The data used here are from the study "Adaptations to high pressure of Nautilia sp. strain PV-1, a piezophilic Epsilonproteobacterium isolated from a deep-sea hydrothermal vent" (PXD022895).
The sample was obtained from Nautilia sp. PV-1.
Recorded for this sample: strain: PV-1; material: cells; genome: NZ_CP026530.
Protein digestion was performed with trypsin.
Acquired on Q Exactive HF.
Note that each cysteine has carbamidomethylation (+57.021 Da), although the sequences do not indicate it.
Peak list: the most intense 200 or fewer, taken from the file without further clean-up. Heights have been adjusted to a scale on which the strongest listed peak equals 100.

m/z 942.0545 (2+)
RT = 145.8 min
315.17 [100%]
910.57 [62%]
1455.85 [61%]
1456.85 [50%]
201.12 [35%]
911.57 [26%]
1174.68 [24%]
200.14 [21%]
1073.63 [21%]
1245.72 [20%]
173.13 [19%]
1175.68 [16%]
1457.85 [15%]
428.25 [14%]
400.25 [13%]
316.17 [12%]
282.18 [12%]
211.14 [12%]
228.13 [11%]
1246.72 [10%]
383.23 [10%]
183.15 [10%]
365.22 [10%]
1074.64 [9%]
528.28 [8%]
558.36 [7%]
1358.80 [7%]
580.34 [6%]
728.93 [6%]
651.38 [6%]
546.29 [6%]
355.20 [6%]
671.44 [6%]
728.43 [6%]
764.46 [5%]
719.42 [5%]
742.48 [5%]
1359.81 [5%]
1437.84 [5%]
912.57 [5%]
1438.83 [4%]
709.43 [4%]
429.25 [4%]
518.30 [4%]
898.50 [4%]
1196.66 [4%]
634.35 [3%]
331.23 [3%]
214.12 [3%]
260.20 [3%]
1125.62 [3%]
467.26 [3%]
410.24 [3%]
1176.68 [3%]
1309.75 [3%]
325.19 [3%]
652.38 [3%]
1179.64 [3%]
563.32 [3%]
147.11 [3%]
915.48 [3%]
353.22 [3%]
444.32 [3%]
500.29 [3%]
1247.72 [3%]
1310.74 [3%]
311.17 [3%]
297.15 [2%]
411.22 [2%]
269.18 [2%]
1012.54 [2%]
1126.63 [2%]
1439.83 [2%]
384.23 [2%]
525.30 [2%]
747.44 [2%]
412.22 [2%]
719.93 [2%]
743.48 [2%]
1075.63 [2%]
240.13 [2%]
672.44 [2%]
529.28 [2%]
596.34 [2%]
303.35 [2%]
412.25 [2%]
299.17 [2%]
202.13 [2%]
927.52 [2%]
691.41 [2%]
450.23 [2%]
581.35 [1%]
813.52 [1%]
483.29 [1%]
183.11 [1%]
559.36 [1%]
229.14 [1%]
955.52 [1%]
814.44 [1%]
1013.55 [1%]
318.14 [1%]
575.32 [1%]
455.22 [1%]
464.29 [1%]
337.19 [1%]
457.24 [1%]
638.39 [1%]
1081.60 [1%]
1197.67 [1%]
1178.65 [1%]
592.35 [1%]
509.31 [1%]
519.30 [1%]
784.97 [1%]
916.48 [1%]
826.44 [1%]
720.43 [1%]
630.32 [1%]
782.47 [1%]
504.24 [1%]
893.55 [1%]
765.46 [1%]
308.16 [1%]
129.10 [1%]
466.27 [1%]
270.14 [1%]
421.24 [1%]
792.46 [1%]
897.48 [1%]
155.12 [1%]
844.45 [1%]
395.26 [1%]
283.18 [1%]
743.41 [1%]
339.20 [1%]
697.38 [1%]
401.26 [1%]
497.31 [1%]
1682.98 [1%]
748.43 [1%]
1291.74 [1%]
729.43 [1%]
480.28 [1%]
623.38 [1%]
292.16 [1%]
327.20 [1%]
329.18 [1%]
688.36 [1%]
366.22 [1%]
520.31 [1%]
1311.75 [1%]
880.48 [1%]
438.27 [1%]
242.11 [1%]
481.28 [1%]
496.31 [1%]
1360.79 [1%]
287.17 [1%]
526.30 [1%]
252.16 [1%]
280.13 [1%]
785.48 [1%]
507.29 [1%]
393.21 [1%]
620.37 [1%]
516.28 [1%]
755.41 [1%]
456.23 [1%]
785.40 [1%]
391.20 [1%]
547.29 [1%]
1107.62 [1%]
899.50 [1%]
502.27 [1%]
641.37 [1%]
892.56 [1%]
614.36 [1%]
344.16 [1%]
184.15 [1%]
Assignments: y1 +K at 147.11, y2 +I at 260.20, y3 +A at 331.23, y4 +L at 444.32, y5 +N at 558.36, y6 +L at 671.44, y7 +A at 742.48, y8 +A at 813.52, y9 +P at 910.57, y10 +Y at 1073.63, y11 +T at 1174.68, y12 +A at 1245.72, y13 +L at 1358.80, y14 +P at 1455.85, y14++ at 728.43, y15++ +L at 784.97, y16 +N at 1682.98, b2 +TV at 201.12, b3 +N at 315.17, b4 +L at 428.25, b5 +P at 525.30, b6 +L at 638.39, b7 +A at 709.43, y1-H2O at 129.10, y9-NH3 at 893.55, y12-H2O++ at 614.36, y14-H2O at 1437.84, y14-H2O++ at 719.42, b2-H2O at 183.11, b3-H2O at 297.15, b4-H2O at 410.24, b4-NH3 at 411.22, b5-H2O at 507.29, b6-H2O at 620.37, b7-H2O at 691.41, b8-H2O at 792.46, b9-H2O at 955.52, a2 at 173.13, a3 at 287.17, a4 at 400.25, a5 at 497.31, int(LP-CO) at 183.15, int(NL-CO) at 200.14, int(LP) at 211.14, int(VN) at 214.12, int(NL) at 228.13, int(PAA) at 240.13, int(PLA) at 282.18, int(ALN) at 299.17, int(NLP) at 325.19, int(VNL) at 327.20, int(PAAL) at 353.22, int(PLAT) at 383.23, int(LPLA) at 395.26, int(ALNL) at 412.25, int(NLPL) at 438.27, int(PAALN) at 467.26, int(PLATY) at 546.29, int(PAALNL) at 580.34, int(LP-CO) isotope at 184.15, b2 isotope at 202.13, int(NL) isotope at 229.14, int(PLA) isotope at 283.18, b3 isotope at 316.17, int(PLAT) isotope at 384.23, a4 isotope at 401.26, b4 isotope at 429.25, b5 isotope at 526.30, int(PLATY) isotope at 547.29, y5 isotope at 559.36, int(PAALNL) isotope at 581.35, y6 isotope at 672.44, y14-H2O++ isotope at 719.93, y14-H2O++ 2nd isotope at 720.43, y14++ isotope at 728.93, y14++ 2nd isotope at 729.43, y7 isotope at 743.48, y15++ isotope at 785.48, y9 isotope at 911.57, y9 2nd isotope at 912.57, y10 isotope at 1074.64, y10 2nd isotope at 1075.63, y11 isotope at 1175.68, y11 2nd isotope at 1176.68, y12 isotope at 1246.72, y12 2nd isotope at 1247.72, y13 isotope at 1359.81, y14-H2O isotope at 1438.83, y14-H2O 2nd isotope at 1439.83, y14 isotope at 1456.85, y14 2nd isotope at 1457.85
Rank 1: TVNLPLATYPAALNLAIK
Match confidence: 0.99
Intensity explained: 84%
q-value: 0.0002
Stretches of unproven order: T1-V2